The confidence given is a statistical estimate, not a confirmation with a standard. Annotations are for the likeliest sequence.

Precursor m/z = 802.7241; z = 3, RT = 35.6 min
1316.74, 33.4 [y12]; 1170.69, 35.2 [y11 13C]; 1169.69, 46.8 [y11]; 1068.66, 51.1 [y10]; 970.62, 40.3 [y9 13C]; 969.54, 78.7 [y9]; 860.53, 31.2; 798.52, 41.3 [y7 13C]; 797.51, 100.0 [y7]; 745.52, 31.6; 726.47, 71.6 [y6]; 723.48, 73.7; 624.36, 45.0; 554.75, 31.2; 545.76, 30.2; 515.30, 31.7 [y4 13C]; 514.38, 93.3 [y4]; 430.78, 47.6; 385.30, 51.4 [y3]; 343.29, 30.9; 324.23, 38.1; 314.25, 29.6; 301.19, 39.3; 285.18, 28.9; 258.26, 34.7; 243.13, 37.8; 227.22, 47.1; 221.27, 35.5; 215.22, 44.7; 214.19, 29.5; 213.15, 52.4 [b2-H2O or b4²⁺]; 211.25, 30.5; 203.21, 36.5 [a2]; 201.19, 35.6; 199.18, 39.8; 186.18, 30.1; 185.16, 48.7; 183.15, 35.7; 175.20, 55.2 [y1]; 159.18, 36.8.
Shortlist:
1. ETPPESNVVHFTVGDAPDEPIR (confidence 0.90)
Modifications: none
Formula: C105H160N28O37
Error: +0.2 ppm
Share of listed intensity explained: 46%
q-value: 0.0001
Protein match: Stromal interaction molecule homolog isoform X1 (411739, A0A7M7R8H4)
Taxon: Apis mellifera

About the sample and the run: The specimen is from Apis mellifera. Sample details: material: hemocytes; extract: cell-surface tryptic shaving peptides. Protease for the digest: trypsin. Instrument and fragmentation method: Orbitrap Exploris 240, HCD. Low-resolution MS/MS; allow 0.5 m/z on fragment masses.